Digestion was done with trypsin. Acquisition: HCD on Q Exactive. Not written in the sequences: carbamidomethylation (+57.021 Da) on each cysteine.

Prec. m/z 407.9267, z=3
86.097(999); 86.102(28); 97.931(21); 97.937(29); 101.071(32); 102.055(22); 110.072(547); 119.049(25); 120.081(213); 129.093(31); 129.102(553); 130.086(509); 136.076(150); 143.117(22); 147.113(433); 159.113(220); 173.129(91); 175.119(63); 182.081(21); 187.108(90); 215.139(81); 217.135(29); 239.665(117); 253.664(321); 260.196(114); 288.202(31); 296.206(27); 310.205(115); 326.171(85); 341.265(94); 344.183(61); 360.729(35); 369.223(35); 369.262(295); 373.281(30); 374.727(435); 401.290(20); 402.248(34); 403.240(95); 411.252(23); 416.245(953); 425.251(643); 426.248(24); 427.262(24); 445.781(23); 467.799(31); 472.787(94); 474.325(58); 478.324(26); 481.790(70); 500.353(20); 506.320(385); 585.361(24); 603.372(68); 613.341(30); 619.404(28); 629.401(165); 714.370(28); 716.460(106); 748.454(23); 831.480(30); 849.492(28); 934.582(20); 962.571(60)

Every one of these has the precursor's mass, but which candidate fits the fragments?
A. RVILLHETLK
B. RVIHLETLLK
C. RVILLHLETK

Final answer: B, RVIHLETLLK.

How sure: 99%
Peaks accounted for:
- y1, 147.113
- y2, 260.196
- y3, 373.281
- y4, 474.325
- y5, 603.372
- y6, 716.460
- y7(2+), 427.262
- b3, 369.262
- b4, 506.320
- b4(2+), 253.664
- b5, 619.404
- b5(2+), 310.205
- b6, 748.454
- b6(2+), 374.727
- b7, 849.492
- b7(2+), 425.251
- b8, 962.571
- b8(2+), 481.790
- y1-18, 129.102
- y1-17, 130.086
- y5-18, 585.361
- b2-17(2+), 120.081
- b7-18, 831.480
- b7-18(2+), 416.245
- b8-18(2+), 472.787
- a3, 341.265
- a4, 478.324
- a8, 934.582
- parent-17(3+), 402.248
- internal TL, 215.139
- internal LET-18, 326.171
- internal LET, 344.183
- immonium L/I, 86.097
- immonium E, 102.055
- immonium H, 110.072